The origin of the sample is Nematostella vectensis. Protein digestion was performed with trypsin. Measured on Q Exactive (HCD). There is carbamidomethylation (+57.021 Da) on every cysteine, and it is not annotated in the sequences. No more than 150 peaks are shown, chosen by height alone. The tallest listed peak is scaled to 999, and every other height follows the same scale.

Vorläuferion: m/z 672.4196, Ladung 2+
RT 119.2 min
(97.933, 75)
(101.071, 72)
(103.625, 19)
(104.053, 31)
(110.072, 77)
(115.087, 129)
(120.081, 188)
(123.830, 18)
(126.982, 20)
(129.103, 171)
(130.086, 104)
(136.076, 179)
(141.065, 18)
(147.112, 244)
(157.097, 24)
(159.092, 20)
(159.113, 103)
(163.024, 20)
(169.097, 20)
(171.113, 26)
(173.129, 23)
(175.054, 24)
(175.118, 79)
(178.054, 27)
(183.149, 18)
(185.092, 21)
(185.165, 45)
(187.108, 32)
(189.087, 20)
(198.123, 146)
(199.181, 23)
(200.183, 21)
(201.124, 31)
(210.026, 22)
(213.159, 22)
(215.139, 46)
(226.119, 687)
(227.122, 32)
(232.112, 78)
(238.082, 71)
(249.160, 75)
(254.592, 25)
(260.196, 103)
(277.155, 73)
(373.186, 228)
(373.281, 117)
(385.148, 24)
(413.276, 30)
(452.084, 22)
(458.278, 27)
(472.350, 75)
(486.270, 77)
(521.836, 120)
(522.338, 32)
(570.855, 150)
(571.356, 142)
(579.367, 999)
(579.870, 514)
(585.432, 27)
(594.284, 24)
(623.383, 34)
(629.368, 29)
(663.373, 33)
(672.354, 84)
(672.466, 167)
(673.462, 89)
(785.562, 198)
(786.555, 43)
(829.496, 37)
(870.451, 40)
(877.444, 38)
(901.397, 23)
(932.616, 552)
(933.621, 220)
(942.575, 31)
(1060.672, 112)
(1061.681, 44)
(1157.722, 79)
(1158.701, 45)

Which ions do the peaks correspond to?
147.112 [y1] | 260.196 [y2] | 373.281 [y3] | 472.350 [y4] | 585.432 [y5] | 932.616 [y8] | 1060.672 [y9] | 1157.722 [y10] | 579.367 [y10^2] | 187.108 [b2] | 129.103 [y1-H2O] | 130.086 [y1-NH3] | 521.836 [y9-H2O^2] | 570.855 [y10-NH3^2] | 169.097 [b2-H2O] | 159.113 [a2] | 157.097 [int(SP-CO)] | 173.129 [int(IS-CO)] | 185.092 [int(SP)] | 185.165 [int(LV-CO)] | 198.123 [int(PQ-CO)] | 201.124 [int(IS)] | 213.159 [int(LV)] | 226.119 [int(PQ)] | 373.186 [int(PQF)] | 413.276 [int(ISLV)] | 486.270 [int(PQFI)] | 101.071 [immonium Q] | 120.081 [immonium F] | 227.122 [int(PQ) 13C] | 522.338 [y9-H2O^2 13C] | 571.356 [y10-NH3^2 13C] | 579.870 [y10^2 13C] | 933.621 [y8 13C] | 1061.681 [y9 13C]

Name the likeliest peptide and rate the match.
VSPQFISLVLIK
Posterior probability: 0.99
Other possibilities: none found

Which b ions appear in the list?
b2.

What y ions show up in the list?
y1, y2, y3, y4, y5, y8, y9 and y10.

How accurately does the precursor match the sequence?
Calculation gives m/z 672.4185, hence an error of +1.7 ppm.